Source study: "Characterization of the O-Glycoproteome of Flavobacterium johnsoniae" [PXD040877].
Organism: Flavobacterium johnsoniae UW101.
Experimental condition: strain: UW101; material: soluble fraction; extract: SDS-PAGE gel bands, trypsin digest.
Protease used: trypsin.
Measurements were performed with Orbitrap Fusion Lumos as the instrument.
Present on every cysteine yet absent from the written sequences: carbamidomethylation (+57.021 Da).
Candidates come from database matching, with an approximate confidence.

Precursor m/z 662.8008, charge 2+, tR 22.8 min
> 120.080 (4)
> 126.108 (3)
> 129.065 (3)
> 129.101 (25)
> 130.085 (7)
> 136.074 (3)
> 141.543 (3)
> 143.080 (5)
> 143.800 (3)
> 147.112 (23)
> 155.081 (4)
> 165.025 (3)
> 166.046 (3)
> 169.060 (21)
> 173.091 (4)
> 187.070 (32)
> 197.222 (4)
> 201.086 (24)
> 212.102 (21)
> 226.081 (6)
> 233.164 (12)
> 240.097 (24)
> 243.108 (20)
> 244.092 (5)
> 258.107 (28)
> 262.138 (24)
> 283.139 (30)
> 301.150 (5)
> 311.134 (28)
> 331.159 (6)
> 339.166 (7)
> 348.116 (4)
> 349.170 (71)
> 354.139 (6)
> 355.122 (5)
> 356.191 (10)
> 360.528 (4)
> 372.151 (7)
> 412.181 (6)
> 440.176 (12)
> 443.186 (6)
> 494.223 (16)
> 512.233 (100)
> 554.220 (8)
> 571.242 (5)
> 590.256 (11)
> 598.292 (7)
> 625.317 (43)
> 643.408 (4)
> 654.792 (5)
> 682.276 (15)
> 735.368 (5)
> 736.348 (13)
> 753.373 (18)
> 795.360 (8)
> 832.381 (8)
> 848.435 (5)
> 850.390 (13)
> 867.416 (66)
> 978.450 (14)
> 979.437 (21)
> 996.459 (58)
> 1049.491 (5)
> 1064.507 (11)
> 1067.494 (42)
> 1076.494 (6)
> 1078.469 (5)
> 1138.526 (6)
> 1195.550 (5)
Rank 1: EGAAENQIYSDK
Confidence: confident
Monoisotopic mass: 1323.5943 Da
Precursor mass error: -5.5 ppm
Explained intensity: 82%
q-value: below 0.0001
Protein match: Cytochrome c assembly protein (Fjoh_2951, A5FFP0)
Residues: 109-120
Organism: Flavobacterium johnsoniae
Stretches of unproven order: none
Fragment ions:
m/z 129.065: internal-GA
m/z 129.101: y1-H2O
m/z 130.085: y1-NH3
m/z 136.074: immonium Y
m/z 143.080: internal-AA
m/z 147.112: y1
m/z 169.060: b2-H2O
m/z 173.091: internal-AE-CO
m/z 187.070: b2
m/z 201.086: internal-AE
m/z 226.081: internal-EN-H2O
m/z 240.097: b3-H2O
m/z 243.108: internal-NQ
m/z 244.092: internal-EN
m/z 258.107: b3
m/z 262.138: y2
m/z 311.134: b4-H2O
m/z 331.159: y3-H2O
m/z 349.170: y3
m/z 354.139: internal-ENQ-H2O
m/z 356.191: internal-NQI
m/z 372.151: internal-ENQ
m/z 440.176: b5-H2O
m/z 443.186: internal-AENQ
m/z 494.223: y4-H2O
m/z 512.233: y4
m/z 554.220: b6-H2O
m/z 625.317: y5
m/z 682.276: b7-H2O
m/z 735.368: y6-H2O
m/z 736.348: y6-NH3
m/z 753.373: y6
m/z 795.360: b8-H2O
m/z 850.390: y7-NH3
m/z 867.416: y7
m/z 978.450: y8-H2O
m/z 979.437: y8-NH3
m/z 996.459: y8
m/z 1049.491: y9-H2O
m/z 1067.494: y9
m/z 1138.526: y10
m/z 1195.550: y11